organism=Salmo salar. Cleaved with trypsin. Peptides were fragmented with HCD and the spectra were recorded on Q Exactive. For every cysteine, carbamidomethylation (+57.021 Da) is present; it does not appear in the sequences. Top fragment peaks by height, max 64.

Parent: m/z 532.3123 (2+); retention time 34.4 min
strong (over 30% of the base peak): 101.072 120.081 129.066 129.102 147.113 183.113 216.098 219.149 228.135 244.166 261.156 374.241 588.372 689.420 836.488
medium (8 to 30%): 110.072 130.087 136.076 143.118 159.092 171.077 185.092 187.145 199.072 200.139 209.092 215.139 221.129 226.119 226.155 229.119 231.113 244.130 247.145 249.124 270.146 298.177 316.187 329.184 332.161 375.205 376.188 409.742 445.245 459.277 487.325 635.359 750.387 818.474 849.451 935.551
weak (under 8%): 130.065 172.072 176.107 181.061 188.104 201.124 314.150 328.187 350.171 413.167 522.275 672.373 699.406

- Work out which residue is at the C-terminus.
  Lysine, written K.

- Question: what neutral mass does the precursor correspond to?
  (m/z − 1.00728) × 2 = 1062.610 Da.

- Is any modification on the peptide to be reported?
  Nope.

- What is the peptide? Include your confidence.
  GAVFTTILNK
Reliability: 99%

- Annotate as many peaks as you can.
  - y(1), 147.113
- y(2), 261.156
- y(3), 374.241
- y(4), 487.325
- y(5), 588.372
- y(6), 689.420
- y(7), 836.488
- y(8), 935.551
- b(2), 129.066
- b(3), 228.135
- b(4), 375.205
- y(1)-H2O, 129.102
- y(1)-NH3, 130.087
- y(2)-NH3, 244.130
- y(7)-H2O, 818.474
- y(7)-H2O++, 409.742
- y(8)-H2O++, 459.277
- b(7)-H2O, 672.373
- a(2), 101.072
- a(3), 200.139
- internal-TI-CO, 187.145
- internal-TI, 215.139
- internal-VF-CO, 219.149
- internal-FT-CO, 221.129
- internal-FT-H2O, 231.113
- internal-VF, 247.145
- internal-FT, 249.124
- internal-TTI-H2O, 298.177
- internal-TTI, 316.187
- internal-FTT-H2O, 332.161
- internal-FTT, 350.171
- immonium F, 120.081
Probable second peptide in the scan: TNVDIFMPK, 2+, precursor 532.78. Ions: b(2) 216.098, y(2) 244.166, y(4) 522.275, y(5) 635.359, y(6) 750.387, y(7) 849.451